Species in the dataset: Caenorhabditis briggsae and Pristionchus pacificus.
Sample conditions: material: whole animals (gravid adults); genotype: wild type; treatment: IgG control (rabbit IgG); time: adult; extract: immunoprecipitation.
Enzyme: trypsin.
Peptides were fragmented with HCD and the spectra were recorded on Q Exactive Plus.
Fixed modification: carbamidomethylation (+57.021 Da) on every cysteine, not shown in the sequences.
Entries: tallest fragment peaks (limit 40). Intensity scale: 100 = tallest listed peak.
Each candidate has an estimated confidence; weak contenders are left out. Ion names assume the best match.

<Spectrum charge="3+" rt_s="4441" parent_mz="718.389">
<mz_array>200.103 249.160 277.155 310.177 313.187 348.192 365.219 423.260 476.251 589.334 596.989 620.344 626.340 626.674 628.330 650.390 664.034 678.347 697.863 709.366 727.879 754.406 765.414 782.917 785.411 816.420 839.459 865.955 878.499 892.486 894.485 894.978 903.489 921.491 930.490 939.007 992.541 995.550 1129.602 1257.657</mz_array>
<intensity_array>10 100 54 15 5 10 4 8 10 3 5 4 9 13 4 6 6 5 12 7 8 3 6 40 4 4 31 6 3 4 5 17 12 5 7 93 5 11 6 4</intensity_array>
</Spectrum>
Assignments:
m/z 200.10: int(AQ)
m/z 249.16: a(2)
m/z 277.16: b(2)
m/z 310.18: y(2)
m/z 313.19: int(LAQ)
m/z 348.19: b(3)
m/z 423.26: y(3)
m/z 476.25: b(4)
m/z 589.33: b(5)
m/z 626.34: y(16)+++
m/z 626.67: y(16)+++ isotope
m/z 650.39: y(5)
m/z 664.03: y(17)+++
m/z 697.86: y(11)++
m/z 754.41: y(12)++
m/z 765.41: y(6)
m/z 782.92: y(13)++
m/z 816.42: b(14)++
m/z 839.46: y(14)++
m/z 865.96: b(15)++
m/z 878.50: y(7)
m/z 894.49: y(15)-H2O++
m/z 894.98: y(15)-NH3++
m/z 903.49: y(15)++
m/z 930.49: y(16)-NH3++
m/z 939.01: y(16)++
m/z 992.54: y(8)
m/z 995.55: y(17)++
m/z 1129.60: y(9)
m/z 1257.66: y(10)
Peptide candidates:
#1 YLAQIGIHQHNIDQVLYK 99%
Formula: C99H153N27O27 | Bond coverage: 16 of 17 | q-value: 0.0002 | Organism: Pristionchus pacificus | Observed mass: 2152.145 Da | Order not shown by the fragments: Y17-K18